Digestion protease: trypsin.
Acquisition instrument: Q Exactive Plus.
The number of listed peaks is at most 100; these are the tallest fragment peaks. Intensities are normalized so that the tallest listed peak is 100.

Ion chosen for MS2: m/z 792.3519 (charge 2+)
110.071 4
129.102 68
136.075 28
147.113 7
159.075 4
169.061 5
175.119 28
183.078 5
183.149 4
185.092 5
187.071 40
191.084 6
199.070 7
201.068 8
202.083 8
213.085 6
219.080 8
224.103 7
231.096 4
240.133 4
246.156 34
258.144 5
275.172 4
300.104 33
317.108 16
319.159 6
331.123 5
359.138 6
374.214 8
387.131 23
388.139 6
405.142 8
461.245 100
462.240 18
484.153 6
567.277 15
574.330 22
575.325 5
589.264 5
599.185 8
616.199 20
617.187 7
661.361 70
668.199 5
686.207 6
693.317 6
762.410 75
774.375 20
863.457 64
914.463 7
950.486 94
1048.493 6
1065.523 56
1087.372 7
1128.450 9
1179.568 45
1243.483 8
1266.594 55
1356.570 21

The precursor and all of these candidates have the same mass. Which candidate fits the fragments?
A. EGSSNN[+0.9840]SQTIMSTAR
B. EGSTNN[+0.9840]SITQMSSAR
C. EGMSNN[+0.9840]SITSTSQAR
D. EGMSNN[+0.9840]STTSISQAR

The answer is D. b and y ions matched in the spectrum: 3 for A, 3 for B, 11 for C and 14 for D.

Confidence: 99%
What each peak is:
- 159.075: a2
- 169.061: b2-H2O
- 175.119: y1
- 187.071: b2
- 191.084: internal MS-CO
- 201.068: internal MS-H2O
- 202.083: internal SN
- 219.080: internal MS
- 246.156: y2
- 300.104: b3-H2O
- 317.108: internal SNN[+0.9840]
- 374.214: y3
- 387.131: b4-H2O
- 405.142: b4
- 461.245: y4
- 574.330: y5
- 616.199: b6-H2O
- 617.187: b6-NH3
- 661.361: y6
- 762.410: y7
- 863.457: y8
- 950.486: y9
- 1048.493: y10-NH3
- 1065.523: y10
- 1179.568: y11
- 1266.594: y12